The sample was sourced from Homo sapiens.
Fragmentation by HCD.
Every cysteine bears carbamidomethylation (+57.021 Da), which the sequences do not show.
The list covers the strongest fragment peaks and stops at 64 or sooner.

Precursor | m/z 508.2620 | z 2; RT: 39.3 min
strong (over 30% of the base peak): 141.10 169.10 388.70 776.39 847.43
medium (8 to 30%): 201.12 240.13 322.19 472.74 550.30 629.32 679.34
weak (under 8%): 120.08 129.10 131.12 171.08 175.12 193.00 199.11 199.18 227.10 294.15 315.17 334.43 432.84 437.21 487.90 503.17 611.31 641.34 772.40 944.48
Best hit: APAPELDRF, probability 0.99
Mods: none
Molecular formula: C46H70N12O14
Monoisotopic mass: 1014.5134 Da
Protein match: UPF0193 protein EVG1 (C22orf23, Q9BZE7)
Residues: 150-158
Taxon: Homo sapiens
Ions assigned:
- 322.19: y2
- 437.21: y3
- 550.30: y4
- 679.34: y5
- 776.39: y6
- 388.70: y6(2+)
- 847.43: y7
- 944.48: y8
- 472.74: y8(2+)
- 169.10: b2
- 240.13: b3
- 141.10: a2
- 199.11: internal PE-CO
- 227.10: internal PE
- 611.31: internal PELDR
- 120.08: imm. F